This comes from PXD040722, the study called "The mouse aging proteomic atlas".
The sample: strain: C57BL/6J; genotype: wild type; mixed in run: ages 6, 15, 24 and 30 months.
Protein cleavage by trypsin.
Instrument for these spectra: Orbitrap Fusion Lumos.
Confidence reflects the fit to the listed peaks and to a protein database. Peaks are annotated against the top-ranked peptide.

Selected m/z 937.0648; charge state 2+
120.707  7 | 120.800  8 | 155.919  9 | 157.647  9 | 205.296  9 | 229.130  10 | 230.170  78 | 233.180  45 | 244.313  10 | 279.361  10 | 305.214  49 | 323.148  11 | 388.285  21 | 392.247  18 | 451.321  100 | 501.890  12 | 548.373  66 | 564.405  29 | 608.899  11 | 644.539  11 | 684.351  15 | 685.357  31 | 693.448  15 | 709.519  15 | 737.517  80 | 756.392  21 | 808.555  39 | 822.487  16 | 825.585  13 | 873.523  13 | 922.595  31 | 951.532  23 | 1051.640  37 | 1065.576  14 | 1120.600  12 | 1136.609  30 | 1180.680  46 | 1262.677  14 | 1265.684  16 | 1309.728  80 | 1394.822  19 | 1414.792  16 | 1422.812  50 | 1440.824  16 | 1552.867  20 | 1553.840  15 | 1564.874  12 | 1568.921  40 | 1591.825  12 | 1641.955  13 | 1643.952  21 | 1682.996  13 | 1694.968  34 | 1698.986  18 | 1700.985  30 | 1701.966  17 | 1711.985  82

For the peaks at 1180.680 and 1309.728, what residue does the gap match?
Difference 129.048, in line with glutamate (E) (residue mass 129.043).

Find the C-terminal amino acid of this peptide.
That is lysine (K).

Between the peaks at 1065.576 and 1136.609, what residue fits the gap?
The peaks are 71.033 apart, matching alanine (A) with residue mass 71.037.

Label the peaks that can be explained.
451.321 [y1 +K[TMTpro]] | 564.405 [y2 +L] | 693.448 [y3 +E] | 822.487 [y4 +E] | 951.532 [y5 +E] | 1065.576 [y6 +N] | 1136.609 [y7 +A] | 737.517 [b1 +[TMTpro]-K[TMTpro]] | 808.555 [b2 +A] | 922.595 [b3 +N] | 1051.640 [b4 +E] | 1180.680 [b5 +E] | 1309.728 [b6 +E] | 1422.812 [b7 +L] | 709.519 [a1] | 1394.822 [a7] | 305.214 [tag ion]

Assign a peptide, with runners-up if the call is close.
[TMTpro]-K[TMTpro]ANEEELK[TMTpro] - secure

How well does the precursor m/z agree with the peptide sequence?
By calculation the m/z is 937.0642, which means an error of +0.7 ppm.